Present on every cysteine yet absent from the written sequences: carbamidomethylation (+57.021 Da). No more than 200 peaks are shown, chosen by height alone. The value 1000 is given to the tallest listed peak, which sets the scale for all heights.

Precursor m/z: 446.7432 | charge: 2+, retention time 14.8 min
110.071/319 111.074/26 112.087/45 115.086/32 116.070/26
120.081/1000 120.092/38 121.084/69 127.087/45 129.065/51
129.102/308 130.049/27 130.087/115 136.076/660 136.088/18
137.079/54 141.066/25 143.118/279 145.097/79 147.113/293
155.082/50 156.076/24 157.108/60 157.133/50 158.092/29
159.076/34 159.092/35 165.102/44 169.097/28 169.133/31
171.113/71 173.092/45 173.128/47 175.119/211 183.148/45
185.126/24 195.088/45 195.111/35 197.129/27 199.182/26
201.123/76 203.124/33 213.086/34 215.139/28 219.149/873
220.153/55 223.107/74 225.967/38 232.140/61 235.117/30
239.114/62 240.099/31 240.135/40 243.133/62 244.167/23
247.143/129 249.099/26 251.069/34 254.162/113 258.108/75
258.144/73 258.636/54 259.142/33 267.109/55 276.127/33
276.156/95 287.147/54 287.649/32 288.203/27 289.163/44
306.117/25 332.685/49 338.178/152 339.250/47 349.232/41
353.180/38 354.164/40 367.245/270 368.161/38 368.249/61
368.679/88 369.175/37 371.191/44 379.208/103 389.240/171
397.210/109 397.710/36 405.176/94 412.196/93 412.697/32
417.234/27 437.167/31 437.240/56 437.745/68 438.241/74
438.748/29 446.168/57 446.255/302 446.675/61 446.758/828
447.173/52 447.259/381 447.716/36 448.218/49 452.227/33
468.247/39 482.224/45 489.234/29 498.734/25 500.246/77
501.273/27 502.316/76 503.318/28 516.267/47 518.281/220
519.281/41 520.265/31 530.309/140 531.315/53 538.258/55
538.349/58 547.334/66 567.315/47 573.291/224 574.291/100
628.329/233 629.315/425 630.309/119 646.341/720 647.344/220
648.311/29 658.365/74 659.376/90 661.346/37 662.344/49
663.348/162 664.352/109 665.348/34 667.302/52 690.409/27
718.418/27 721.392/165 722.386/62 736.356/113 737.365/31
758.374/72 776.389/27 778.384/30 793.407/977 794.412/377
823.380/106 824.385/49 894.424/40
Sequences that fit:
- VFQELEK (confident)
Modifications: none; Molecular formula: C41H65N9O13; Monoisotopic mass: 891.4702 Da; Mass error: +1.9 ppm; Bond coverage: 6 of 6; Protein's organism: Scophthalmus maximus; Observed mass: 891.472 Da; Order not fixed by the main ion series: none
Fragment matches: 120.081 = imm. F, 121.084 = imm. F isotope, 129.102 = y1-H2O, 130.087 = y1-NH3, 147.113 = y1, 215.139 = int EL-CO, 219.149 = a2, 220.153 = a2 isotope, 240.099 = int QE-H2O, 243.133 = int EL, 247.143 = b2, 258.108 = int QE, 258.144 = y2-H2O, 276.156 = y2, 353.180 = int QEL-H2O, 371.191 = int QEL, 389.240 = y3, 397.210 = y6++, 397.710 = y6++ isotope, 405.176 = int FQE, 437.745 = precursor-H2O++, 518.281 = y4, 519.281 = y4 isotope, 628.329 = y5-H2O, 629.315 = y5-NH3, 646.341 = y5, 647.344 = y5 isotope, 776.389 = y6-NH3, 793.407 = y6, 794.412 = y6 isotope
Likely also present: RPIYQQTASYGHFGR, 4+, precursor 445.98. Ions: 175.119 = y1, 232.140 = y2, 254.162 = b2, 367.245 = b3, 379.208 = y3, 516.267 = y4, 530.309 = b4, 573.291 = y5, 658.365 = b5, 736.356 = y6, 823.380 = y7, 894.424 = y8

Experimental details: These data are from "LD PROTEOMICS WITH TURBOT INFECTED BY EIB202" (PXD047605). The sample originates from Scophthalmus maximus. Sample details: material: liver lipid droplets; time: 48 hours post-injection; treatment: PBS injection (control). The peptides result from digestion with trypsin. The spectra come from Q Exactive HF, and fragmentation was by HCD.